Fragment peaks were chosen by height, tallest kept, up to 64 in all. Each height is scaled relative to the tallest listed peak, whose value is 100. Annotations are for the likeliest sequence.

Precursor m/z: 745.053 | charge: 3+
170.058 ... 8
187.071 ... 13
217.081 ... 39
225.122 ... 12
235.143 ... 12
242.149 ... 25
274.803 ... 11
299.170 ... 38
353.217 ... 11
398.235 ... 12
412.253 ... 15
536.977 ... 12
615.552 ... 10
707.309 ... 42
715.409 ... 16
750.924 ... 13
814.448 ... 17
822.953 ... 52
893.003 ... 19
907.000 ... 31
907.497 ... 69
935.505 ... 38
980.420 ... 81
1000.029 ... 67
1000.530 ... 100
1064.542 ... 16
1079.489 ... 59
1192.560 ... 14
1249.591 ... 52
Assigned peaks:
ion	m/z
y2-H2O	217.081
a2	235.143
b12²⁺	715.409
b13²⁺	750.924
b15-NH3²⁺	814.448
b15²⁺	822.953
b17²⁺	907.000
b18²⁺	935.505
b19²⁺	1000.029
b19²⁺ iso1	1000.530
b20²⁺	1064.542
Interpretation: VYTVLRERELGLASGPAGEES - high
Matched intensity: 44% | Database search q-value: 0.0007 | Protein's organism: Mycolicibacterium smegmatis
Probable co-eluting peptide: LQGIVSWGSGC(+57.02)AQK [z=2] - b2 242.149, b3 299.170, b4 412.253, y7 707.309, y9 980.420, y10 1079.489, y12 1249.591

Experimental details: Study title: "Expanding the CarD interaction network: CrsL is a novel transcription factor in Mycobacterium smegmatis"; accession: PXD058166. Sample from Mycolicibacterium smegmatis. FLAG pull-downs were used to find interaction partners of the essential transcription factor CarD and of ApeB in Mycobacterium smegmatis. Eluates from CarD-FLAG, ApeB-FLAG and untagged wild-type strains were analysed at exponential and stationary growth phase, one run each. The peptides result from digestion with trypsin. How were the spectra acquired? On Orbitrap Fusion Lumos, using HCD.